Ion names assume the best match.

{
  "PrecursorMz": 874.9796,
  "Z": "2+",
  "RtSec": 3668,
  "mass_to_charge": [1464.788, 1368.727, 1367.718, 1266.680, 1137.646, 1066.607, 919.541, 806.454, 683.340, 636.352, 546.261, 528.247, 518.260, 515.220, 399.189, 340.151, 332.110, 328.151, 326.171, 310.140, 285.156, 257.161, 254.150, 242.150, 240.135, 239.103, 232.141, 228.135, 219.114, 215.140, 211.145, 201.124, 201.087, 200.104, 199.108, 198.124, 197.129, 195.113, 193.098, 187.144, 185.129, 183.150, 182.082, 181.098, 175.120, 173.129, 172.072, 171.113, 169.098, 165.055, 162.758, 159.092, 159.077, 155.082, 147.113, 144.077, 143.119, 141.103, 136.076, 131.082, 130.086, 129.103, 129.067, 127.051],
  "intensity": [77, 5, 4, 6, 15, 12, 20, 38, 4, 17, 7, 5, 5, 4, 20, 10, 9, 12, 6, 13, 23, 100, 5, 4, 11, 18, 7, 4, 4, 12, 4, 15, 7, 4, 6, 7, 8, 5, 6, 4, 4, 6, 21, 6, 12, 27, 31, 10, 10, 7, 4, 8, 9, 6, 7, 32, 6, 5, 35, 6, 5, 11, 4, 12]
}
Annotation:
257.161	a2
1464.788	y14
806.454	y8
144.077	a1
172.072	b1
285.156	b2
399.189	internal PTEA
919.541	y9
636.352	y6
1137.646	y11
310.140	internal PTE-H2O
175.120	y1
1066.607	y10
328.151	internal PTE
171.113	internal LG
232.141	y2
201.087	internal EA
546.261	internal PTEAF
183.150	internal LP-CO
199.108	internal PT
181.098	internal PT-H2O
1266.680	y12
143.119	internal LG-CO
211.145	internal LP
219.114	internal AF
683.340	b6
228.135	internal GIG
Candidate: [Carbamidomethyl]-NLPTEAFLGIGSFIGR 0.90
Mods: carbamidomethylation on the N-terminus | Elemental formula: C80H125N21O23 | Calculated mass: 1747.9257 Da | Share of listed intensity explained: 60% | Source protein: Apolipophorins (Q9U943) | Location: 417-432 | Precursor neutral mass: 1747.945 Da | Order taken from the database: P3-T4, G9-I10, G11-I14

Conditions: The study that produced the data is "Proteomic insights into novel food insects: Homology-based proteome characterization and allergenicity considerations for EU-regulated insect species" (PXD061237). Conditions of this sample: material: dried whole insect powder. Enzyme used for proteolysis: trypsin. Note that the instrument was Q Exactive HF.